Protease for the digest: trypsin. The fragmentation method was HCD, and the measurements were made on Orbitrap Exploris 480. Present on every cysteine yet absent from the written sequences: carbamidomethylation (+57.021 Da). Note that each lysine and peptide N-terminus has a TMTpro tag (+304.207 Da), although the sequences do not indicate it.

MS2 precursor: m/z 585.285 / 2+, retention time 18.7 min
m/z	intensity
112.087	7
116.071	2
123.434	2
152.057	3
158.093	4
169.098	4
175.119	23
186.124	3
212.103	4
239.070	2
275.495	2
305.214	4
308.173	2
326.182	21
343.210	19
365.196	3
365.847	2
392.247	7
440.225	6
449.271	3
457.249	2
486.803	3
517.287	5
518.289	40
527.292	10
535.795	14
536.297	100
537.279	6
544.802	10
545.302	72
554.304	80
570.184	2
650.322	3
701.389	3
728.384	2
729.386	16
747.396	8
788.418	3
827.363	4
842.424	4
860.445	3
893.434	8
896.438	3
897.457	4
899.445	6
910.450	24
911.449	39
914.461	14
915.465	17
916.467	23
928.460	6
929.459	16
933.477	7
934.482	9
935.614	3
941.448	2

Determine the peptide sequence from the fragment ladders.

The neutral mass is 1168.555 Da for the 2+ precursor at m/z 585.285.

For the y series, read from the C-terminus and start from water plus a proton (19.018):
y1 175.119: +156.101 = R
y3 343.210: +168.091 = maybe A + P; order not shown
y4 457.249: +114.039 = N
y5 554.304: +97.055 = P
The gap from the last y ion to the whole peptide (MH+) is 615.26, which corresponds to an unresolved gap

Beginning at a proton (1.007), read the b ions from the N-terminus:
b1 392.247: +391.240 = S with the terminal +304.21
b2 449.271: +57.024 = G
b(n) 827.363: +378.092 = an unresolved gap
Difference between MH+ less water and the last b ion: 324.19 = an unresolved gap

Joining the ladders at b 449.271 and y 554.304: 167.00 = S(+79.97)

So far the sequence reads SGS(+79.97)PN(168.091 Da)R, with masses in place of the unread parts.

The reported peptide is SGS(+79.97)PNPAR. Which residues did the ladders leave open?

168.091 = PA (calculated 168.090)
The whole peptide comes to 1168.556 Da, against 1168.555 measured.

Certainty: very strong
Peaks accounted for: 112.09: R-NH3 immonium, 158.09: y1-NH3, 169.10: int. PA, 175.12: y1, 212.10: int. PN, 305.21: tag ion, 326.18: y3-NH3, 343.21: y3, 392.25: b1, 440.23: y4-NH3, 449.27: b2, 457.25: y4, 518.29: b3-H3PO4, 536.30: p-H3PO4++, 537.28: y5-NH3, 554.30: y5, 729.39: b5-H3PO4, 827.36: b5